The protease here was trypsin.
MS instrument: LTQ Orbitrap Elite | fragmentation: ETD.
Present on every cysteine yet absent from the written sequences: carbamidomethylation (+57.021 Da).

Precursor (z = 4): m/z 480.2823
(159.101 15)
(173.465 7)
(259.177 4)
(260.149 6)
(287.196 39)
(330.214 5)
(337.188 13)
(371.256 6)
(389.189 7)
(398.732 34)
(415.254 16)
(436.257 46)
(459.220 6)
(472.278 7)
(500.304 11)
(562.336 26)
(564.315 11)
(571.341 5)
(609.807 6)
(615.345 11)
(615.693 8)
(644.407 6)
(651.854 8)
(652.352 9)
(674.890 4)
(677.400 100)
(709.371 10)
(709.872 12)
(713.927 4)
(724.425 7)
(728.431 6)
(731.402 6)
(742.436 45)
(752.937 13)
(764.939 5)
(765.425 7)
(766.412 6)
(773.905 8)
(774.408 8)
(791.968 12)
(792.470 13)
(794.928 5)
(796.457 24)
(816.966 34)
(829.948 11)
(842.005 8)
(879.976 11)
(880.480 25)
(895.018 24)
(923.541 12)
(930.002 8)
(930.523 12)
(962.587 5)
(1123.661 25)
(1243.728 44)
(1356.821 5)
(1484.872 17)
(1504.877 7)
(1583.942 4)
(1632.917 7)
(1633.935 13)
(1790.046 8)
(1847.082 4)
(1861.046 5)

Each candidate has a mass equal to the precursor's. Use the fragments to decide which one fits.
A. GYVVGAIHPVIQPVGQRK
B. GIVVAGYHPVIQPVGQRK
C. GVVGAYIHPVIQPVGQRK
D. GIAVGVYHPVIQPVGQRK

Option A. How many c and z ions does each candidate match? 23 for A, 17 for B, 19 for C and 18 for D.

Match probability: 99%
Fragment annotation: z2 (287.196); c3 (337.188); z7^2 (398.732); z3 (415.254); c4 (436.257); z4 (472.278); c11^2 (562.336); c6 (564.315); z5 (571.341); z17^3 (615.693); c13^2 (674.890); c7 (677.400); z13^2 (713.927); c14^2 (724.425); z14^2 (742.436); c15^2 (752.937); z15^2 (791.968); z15^2 13C (792.470); z7 (796.457); c16^2 (816.966); c17^2 (895.018); c11 (1123.661); z11+H (1243.728); z12+H (1356.821); z14+H (1484.872); c15 (1504.877); z15+H (1583.942); c16 (1632.917)